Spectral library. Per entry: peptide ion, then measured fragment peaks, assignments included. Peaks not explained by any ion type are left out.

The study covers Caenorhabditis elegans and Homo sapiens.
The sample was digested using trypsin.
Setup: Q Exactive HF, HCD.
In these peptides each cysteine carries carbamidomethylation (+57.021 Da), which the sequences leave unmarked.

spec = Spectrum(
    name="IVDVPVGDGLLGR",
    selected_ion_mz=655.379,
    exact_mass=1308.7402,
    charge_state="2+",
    peak_list={175.12: (111, "y1"), 185.17: (409, "a2"), 213.16: (999, "b2"), 328.19: (468, "b3"), 442.26: (65, "y9(2+)"), 515.33: (165, "y5"), 687.38: (68, "y7"), 786.45: (32, "y8"), 883.50: (492, "y9"), 982.57: (40, "y10"), 1097.60: (120, "y11")}
)
Match confidence: 99%

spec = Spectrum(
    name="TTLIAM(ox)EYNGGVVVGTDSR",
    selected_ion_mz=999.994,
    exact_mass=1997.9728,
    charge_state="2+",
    peak_list={175.12: (385, "y1"), 185.09: (598, "b2-H2O"), 203.10: (287, "b2"), 219.08: (192, "int AM(ox)"), 262.15: (963, "y2"), 298.18: (999, "b3-H2O"), 298.21: (126, "int LIA"), 316.19: (486, "b3"), 348.12: (185, "int AM(ox)E"), 377.18: (149, "y3"), 411.26: (141, "b4-H2O"), 429.27: (146, "b4"), 461.21: (120, "int IAM(ox)E"), 535.25: (639, "y5"), 634.32: (683, "y6"), 733.39: (497, "y7"), 889.48: (139, "y9"), 946.50: (388, "y10"), 1060.54: (530, "y11"), 1223.60: (472, "y12"), 1352.64: (410, "y13"), 1435.68: (251, "y14-CH4SO"), 1499.68: (210, "y14"), 1570.70: (401, "y15")}
)
Match confidence: 99%